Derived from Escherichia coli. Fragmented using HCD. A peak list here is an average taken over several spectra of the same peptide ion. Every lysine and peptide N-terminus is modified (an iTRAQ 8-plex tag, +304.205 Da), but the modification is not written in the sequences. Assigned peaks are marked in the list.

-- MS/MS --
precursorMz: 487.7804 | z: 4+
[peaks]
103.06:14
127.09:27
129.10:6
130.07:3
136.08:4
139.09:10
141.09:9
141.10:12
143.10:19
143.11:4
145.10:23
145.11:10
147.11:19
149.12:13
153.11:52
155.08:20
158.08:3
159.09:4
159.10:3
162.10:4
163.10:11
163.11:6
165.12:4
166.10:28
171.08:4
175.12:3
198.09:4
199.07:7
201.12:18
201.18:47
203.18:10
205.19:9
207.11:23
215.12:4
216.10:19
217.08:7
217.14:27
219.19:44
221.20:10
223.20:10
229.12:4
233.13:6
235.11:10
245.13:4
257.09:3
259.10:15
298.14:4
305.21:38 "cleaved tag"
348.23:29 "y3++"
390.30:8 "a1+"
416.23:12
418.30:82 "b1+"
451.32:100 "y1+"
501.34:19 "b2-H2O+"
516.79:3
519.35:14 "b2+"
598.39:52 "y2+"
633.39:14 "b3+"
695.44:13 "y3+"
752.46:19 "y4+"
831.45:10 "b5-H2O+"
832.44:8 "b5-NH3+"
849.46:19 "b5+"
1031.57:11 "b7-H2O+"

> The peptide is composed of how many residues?
Number of residues: 12.

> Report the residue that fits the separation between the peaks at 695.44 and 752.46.
The difference is 57.02, which corresponds to glycine (G), residue mass 57.02.

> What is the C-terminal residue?
It is lysine (K).

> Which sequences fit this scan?
LTNTDLSFGPFK - firm

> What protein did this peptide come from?
Nucleoside-specific channel-forming protein Tsx (tsx, P0A927), residues 111 to 122.

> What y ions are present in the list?
y1, y2, y3 and y4.

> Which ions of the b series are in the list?
b1, b2, b3 and b5.